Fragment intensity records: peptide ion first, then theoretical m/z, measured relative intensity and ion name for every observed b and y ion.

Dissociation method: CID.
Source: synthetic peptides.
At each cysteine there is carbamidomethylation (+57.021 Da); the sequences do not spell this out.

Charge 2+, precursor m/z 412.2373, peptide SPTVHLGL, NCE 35
132.10   9 = y1
185.09   56 = b2
189.12   12 = y2
220.14   1 = y4²⁺
286.14   3 = b3
302.21   18 = y3
318.18   4 = b6²⁺
320.19   31 = y6²⁺
346.69   47 = b7²⁺
368.72   100 = y7²⁺
385.21   5 = b4
439.27   15 = y4
522.27   16 = b5
538.33   19 = y5
635.35   17 = b6
639.38   78 = y6
692.37   23 = b7
736.44   4 = y7

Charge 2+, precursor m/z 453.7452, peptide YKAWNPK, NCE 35
147.11   1 = y1
244.17   5 = y2
275.14   5 = b4²⁺
292.17   20 = b2
308.17   1 = y5²⁺
358.21   3 = y3
363.20   7 = b3
372.21   16 = y6²⁺
380.69   1 = b6²⁺
544.29   14 = y4
549.28   1 = b4
615.32   100 = y5
663.32   2 = b5
743.42   3 = y6
760.38   1 = b6

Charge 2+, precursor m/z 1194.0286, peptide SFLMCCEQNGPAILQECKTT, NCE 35
348.19   1 = b3
349.21   2 = y3
479.23   1 = b4
509.24   13 = y4
609.31   7 = y11²⁺
638.28   18 = y5
639.26   21 = b5
666.33   7 = y12²⁺
730.36   15 = y13²⁺
766.34   45 = y6
799.29   17 = b6
879.42   100 = y7
928.34   34 = b7
954.92   10 = y16²⁺
992.51   57 = y8
1020.44   48 = y17²⁺
1056.39   29 = b8
1063.55   76 = y9
1076.98   44 = y18²⁺
1083.98   29 = b18²⁺
1134.50   59 = b19²⁺
1150.51   65 = y19²⁺
1160.60   61 = y10
1170.44   51 = b9
1217.62   53 = y11
1227.46   16 = b10
1324.51   3 = b11
1331.66   32 = y12
1395.55   21 = b12
1459.72   14 = y13
1508.63   56 = b13
1588.76   12 = y14
1621.72   23 = b14
1748.79   10 = y15
1749.78   18 = b15
1878.82   9 = b16
1908.82   8 = y16

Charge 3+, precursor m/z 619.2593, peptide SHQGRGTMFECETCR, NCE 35
175.12   1 = y1
225.10   15 = b2
283.12   1 = y4²⁺
283.64   1 = b5²⁺
312.15   1 = b6²⁺
335.15   3 = y2
353.16   4 = b3
362.68   6 = b7²⁺
363.14   6 = y5²⁺
410.18   1 = b4
428.20   6 = b8²⁺
436.20   7 = y3
501.19   13 = y7²⁺
501.73   13 = b9²⁺
565.24   9 = y4
566.25   24 = b10²⁺
566.28   24 = b5
566.71   24 = y8²⁺
623.30   1 = b6
646.27   9 = b11²⁺
710.79   7 = b12²⁺
724.35   5 = b7
725.27   19 = y5
752.31   36 = y12²⁺
761.31   2 = b13²⁺
816.34   100 = y13²⁺
854.31   11 = y6
855.39   9 = b8
884.87   1 = y14²⁺
1001.38   8 = y7
1002.46   6 = b9
1131.50   1 = b10
1132.42   1 = y8
1233.47   1 = y9
1290.49   1 = y10
1291.53   1 = b11

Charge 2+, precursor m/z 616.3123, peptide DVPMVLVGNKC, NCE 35
179.05   3 = y1
215.10   2 = b2
289.14   1 = y5²⁺
307.14   2 = y2
312.16   1 = b3
345.68   1 = y6²⁺
395.22   1 = y7²⁺
421.19   5 = y3
443.20   3 = b4
478.21   24 = y4
509.26   100 = y9²⁺
527.29   3 = b10²⁺
542.26   10 = b5
558.80   5 = y10²⁺
577.28   16 = y5
655.35   10 = b6
690.36   13 = y6
754.42   20 = b7
789.43   6 = y7
811.44   6 = b8
920.47   1 = y8
925.48   3 = b9
1017.52   14 = y9
1053.58   14 = b10
1116.59   1 = y10

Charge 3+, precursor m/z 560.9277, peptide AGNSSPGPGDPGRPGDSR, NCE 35
175.12   1 = y1
243.11   2 = b3
262.15   18 = y2
266.13   1 = y5²⁺
330.14   4 = b4
344.18   1 = y6²⁺
377.18   1 = y3
417.17   14 = b5
421.22   50 = y8²⁺
434.20   1 = y4
478.73   1 = y9²⁺
507.24   1 = y10²⁺
514.23   1 = b6
531.25   2 = y5
555.77   1 = y11²⁺
571.25   1 = b7
575.77   1 = b13²⁺
584.28   6 = y12²⁺
624.29   2 = b14²⁺
632.81   100 = y13²⁺
652.80   1 = b15²⁺
668.30   1 = b8
676.32   25 = y14²⁺
710.32   10 = b16²⁺
719.84   9 = y15²⁺
725.32   1 = b9
744.37   1 = y7
753.83   1 = b17²⁺
776.86   1 = y16²⁺
805.37   1 = y17²⁺
840.35   12 = b10
841.43   10 = y8
937.40   1 = b11
956.45   1 = y9
1150.52   1 = b13

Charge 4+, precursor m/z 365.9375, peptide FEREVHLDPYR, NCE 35
169.59   1 = y2²⁺
175.12   2 = y1
218.12   10 = y3²⁺
266.80   1 = b6³⁺
275.63   1 = y4²⁺
277.12   1 = b2
281.63   1 = b4²⁺
300.50   1 = y7³⁺
304.50   1 = b7³⁺
331.17   1 = b5²⁺
332.18   1 = y5²⁺
338.18   5 = y2
342.84   100 = b8³⁺
395.54   9 = y9³⁺
399.70   13 = b6²⁺
400.71   2 = y6²⁺
429.54   1 = b10³⁺
433.22   6 = b3
435.24   36 = y3
438.56   36 = y10³⁺
450.24   1 = y7²⁺
456.24   2 = b7²⁺
513.75   12 = b8²⁺
514.76   9 = y8²⁺
550.26   2 = y4
562.26   4 = b4
562.28   4 = b9²⁺
643.81   1 = b10²⁺
657.33   1 = y10²⁺
661.33   1 = b5
663.35   1 = y5
798.39   1 = b6
800.40   1 = y6
1026.50   1 = b8

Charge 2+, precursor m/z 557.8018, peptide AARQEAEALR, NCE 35
175.12   29 = y1
278.65   1 = b5²⁺
280.16   1 = y5²⁺
288.20   5 = y2
299.18   25 = b3
314.16   2 = b6²⁺
359.24   90 = y3
378.69   5 = b7²⁺
408.71   1 = y7²⁺
414.20   12 = b8²⁺
427.24   19 = b4
486.76   20 = y8²⁺
488.28   13 = y4
522.28   9 = y9²⁺
559.32   2 = y5
627.32   22 = b6
688.36   31 = y6
756.36   100 = b7
816.42   55 = y7
827.40   46 = b8
940.48   71 = b9
972.52   1 = y8

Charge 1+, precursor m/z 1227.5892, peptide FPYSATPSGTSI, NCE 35
377.20   1 = y4
408.19   3 = b3
464.24   2 = y5
495.22   2 = b4
561.29   100 = y6
566.26   6 = b5
662.34   35 = y7
667.31   35 = b6
733.37   4 = y8
764.36   1 = b7
820.40   8 = y9
851.39   8 = b8
908.41   6 = b9
983.47   8 = y10
1009.46   20 = b10
1080.52   10 = y11
1096.49   12 = b11

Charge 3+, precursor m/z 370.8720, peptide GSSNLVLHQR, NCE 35
145.06   10 = b2
152.09   1 = y2²⁺
175.12   1 = y1
220.62   2 = y3²⁺
232.09   1 = b3
277.16   4 = y4²⁺
303.18   1 = y2
326.70   14 = y5²⁺
346.14   2 = b4
383.24   8 = y6²⁺
404.72   1 = b8²⁺
440.24   22 = y3
440.26   22 = y7²⁺
459.22   1 = b5
483.78   100 = y8²⁺
527.29   1 = y9²⁺
553.32   1 = y4
558.29   1 = b6
652.39   1 = y5
765.47   1 = y6
879.52   1 = y7

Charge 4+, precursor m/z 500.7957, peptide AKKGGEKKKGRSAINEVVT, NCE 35
200.14   1 = b2
219.13   1 = y2
318.20   1 = y3
319.21   1 = b9³⁺
328.23   1 = b3
350.21   1 = b7²⁺
385.26   1 = b4
390.25   1 = b11³⁺
414.26   1 = b8²⁺
434.59   1 = y12³⁺
442.94   1 = b13³⁺
447.24   1 = y4
477.29   1 = y13³⁺
478.31   1 = b9²⁺
518.65   1 = b15³⁺
523.29   1 = y10²⁺
558.32   1 = y16³⁺
561.66   5 = b16³⁺
571.32   1 = b6
587.33   1 = y11²⁺
594.68   1 = b17³⁺
601.01   1 = y17³⁺
627.71   100 = b18³⁺
628.38   100 = b12²⁺
643.71   1 = y18³⁺
651.38   1 = y12²⁺
663.90   1 = b13²⁺
699.41   1 = b7
720.44   1 = b14²⁺
777.47   1 = b15²⁺
827.51   1 = b8
832.44   1 = y8
841.99   1 = b16²⁺
891.52   1 = b17²⁺
955.60   1 = b9

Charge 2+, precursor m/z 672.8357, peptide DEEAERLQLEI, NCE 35
245.08   2 = b2
261.14   5 = y2
374.12   14 = b3
374.23   14 = y3
386.24   1 = y6²⁺
422.20   1 = b7²⁺
445.16   2 = b4
486.23   3 = b8²⁺
486.28   3 = y8²⁺
502.29   7 = y4
542.77   20 = b9²⁺
550.80   7 = y9²⁺
574.20   4 = b5
607.29   100 = b10²⁺
615.32   9 = y10²⁺
615.37   9 = y5
730.30   8 = b6
771.47   7 = y6
843.38   16 = b7
900.51   4 = y7
971.44   46 = b8
971.55   46 = y8
1084.53   36 = b9
1100.59   2 = y9
1213.57   5 = b10